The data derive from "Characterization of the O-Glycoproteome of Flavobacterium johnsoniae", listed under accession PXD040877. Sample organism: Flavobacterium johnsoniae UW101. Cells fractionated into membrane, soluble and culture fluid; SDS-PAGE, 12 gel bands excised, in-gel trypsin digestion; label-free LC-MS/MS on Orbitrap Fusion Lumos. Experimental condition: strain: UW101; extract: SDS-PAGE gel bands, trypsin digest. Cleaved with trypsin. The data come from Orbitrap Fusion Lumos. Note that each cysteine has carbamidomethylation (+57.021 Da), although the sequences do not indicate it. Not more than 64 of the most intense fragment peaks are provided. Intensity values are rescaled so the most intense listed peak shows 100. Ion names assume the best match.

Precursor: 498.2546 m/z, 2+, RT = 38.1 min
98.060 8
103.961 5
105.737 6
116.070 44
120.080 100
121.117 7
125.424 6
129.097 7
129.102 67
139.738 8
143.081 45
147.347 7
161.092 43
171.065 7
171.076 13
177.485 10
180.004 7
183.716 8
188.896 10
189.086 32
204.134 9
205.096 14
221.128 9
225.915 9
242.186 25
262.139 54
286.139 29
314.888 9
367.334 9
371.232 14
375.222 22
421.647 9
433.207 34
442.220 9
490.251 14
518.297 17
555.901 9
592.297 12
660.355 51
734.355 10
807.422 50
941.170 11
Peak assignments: 120.080 (F immonium) | 161.092 (a2) | 171.076 (b2-H2O) | 189.086 (b2) | 205.096 (internal FG) | 242.186 (internal LK) | 262.139 (y2) | 286.139 (internal GLD) | 375.222 (y3) | 433.207 (internal FGLD) | 490.251 (y4) | 660.355 (y6) | 807.422 (y7)
Candidates, best first:
* STFGLDLKD [0.99]
PTMs: none
Formula: C44H70N10O16
Intensity explained: 55%
Bonds covered: 5 of 8